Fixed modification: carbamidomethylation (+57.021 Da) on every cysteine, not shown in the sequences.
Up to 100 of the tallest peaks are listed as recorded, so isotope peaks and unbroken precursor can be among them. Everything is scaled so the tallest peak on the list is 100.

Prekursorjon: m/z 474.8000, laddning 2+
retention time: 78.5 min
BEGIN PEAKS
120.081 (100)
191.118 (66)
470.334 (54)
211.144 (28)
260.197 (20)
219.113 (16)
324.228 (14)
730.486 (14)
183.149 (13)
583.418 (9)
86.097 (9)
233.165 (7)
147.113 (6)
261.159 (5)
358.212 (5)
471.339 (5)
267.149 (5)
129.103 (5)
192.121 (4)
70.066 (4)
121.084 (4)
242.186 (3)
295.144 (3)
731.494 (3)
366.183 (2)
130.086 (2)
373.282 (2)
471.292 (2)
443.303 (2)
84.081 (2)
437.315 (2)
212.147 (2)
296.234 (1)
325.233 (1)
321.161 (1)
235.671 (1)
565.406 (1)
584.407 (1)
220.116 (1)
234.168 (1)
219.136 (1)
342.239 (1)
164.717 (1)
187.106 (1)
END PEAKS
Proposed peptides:
1) AFFIPIIK - 0.99
Mods: none; Calculated monoisotopic mass: 947.5844 Da; Bonds covered: 6 of 7; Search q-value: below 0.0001; Protein's organism: Dreissena polymorpha; Precursor neutral mass: 947.585 Da; Order taken from the database: A1-F2
Assignments: 147.113 [y1], 260.197 [y2], 373.282 [y3], 470.334 [y4], 235.671 [y4 2+], 583.418 [y5], 730.486 [y6], 219.113 [b2], 366.183 [b3], 129.103 [y1-H2O], 130.086 [y1-NH3], 242.186 [y2-H2O], 191.118 [a2], 183.149 [internal-IP-CO], 211.144 [internal-IP], 233.165 [internal-FI-CO], 261.159 [internal-FI], 267.149 [internal-FF-CO], 295.144 [internal-FF], 324.228 [internal-IPI], 358.212 [internal-FIP], 437.315 [internal-IPII], 70.066 [imm P], 84.081 [imm K-NH3], 86.097 [imm L/I], 120.081 [imm F], 121.084 [imm F M+1], 192.121 [a2 M+1], 212.147 [internal-IP M+1], 220.116 [b2 M+1], 234.168 [internal-FI-CO M+1], 325.233 [internal-IPI M+1], 471.339 [y4 M+1], 731.494 [y6 M+1]

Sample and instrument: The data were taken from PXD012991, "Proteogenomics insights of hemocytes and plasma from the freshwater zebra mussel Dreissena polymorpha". Source species: Dreissena polymorpha. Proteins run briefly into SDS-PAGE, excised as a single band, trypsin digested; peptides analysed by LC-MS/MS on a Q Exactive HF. Proteolysis was carried out with trypsin.